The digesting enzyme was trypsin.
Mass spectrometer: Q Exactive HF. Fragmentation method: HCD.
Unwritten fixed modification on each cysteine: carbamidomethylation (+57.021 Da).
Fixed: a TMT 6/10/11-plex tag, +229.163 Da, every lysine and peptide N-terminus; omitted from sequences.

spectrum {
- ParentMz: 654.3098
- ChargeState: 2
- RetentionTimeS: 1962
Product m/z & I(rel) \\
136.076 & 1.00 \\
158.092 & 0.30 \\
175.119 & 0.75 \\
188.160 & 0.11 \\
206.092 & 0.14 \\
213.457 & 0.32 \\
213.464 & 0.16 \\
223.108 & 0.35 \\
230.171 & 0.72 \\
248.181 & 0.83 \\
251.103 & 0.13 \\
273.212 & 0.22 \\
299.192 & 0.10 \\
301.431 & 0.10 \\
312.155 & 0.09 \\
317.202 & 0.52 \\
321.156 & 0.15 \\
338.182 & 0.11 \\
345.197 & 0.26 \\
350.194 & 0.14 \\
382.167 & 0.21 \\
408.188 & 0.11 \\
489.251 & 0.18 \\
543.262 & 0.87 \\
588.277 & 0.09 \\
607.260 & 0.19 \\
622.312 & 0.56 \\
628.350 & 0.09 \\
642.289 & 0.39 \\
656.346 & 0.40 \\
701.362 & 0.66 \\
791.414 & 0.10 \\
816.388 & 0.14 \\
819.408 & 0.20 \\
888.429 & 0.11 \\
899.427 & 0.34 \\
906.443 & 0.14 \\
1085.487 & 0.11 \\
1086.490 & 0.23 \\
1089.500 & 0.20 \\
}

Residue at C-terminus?
Arginine [R].

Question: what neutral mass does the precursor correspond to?
1306.605 Da, which is the difference m/z − 1.00728 multiplied by 2.

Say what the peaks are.
mz,ion
136.076,imm(Y)
158.092,y1-NH3+
175.119,y1+
230.171,whole tag
317.202,a1+
321.156,y2-NH3+
338.182,y2+
345.197,b1+
408.188,y3-NH3+
543.262,b3-CH4SO+
588.277,y4+
607.260,b3+
622.312,precursor-CH4SO++
656.346,b4-CH4SO+
701.362,y5+
816.388,y6+
819.408,b5-CH4SO+
899.427,y7-CH4SO+
906.443,b6-CH4SO+

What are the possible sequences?
DM[Oxidation]DLYSYR [high, 99%]

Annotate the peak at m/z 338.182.
That's y2+ at m/z 338.182, in other words the last 2 residues (YR), charge 1+.

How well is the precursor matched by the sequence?
Using the theoretical m/z of 654.3106, one obtains an error of -1.2 ppm.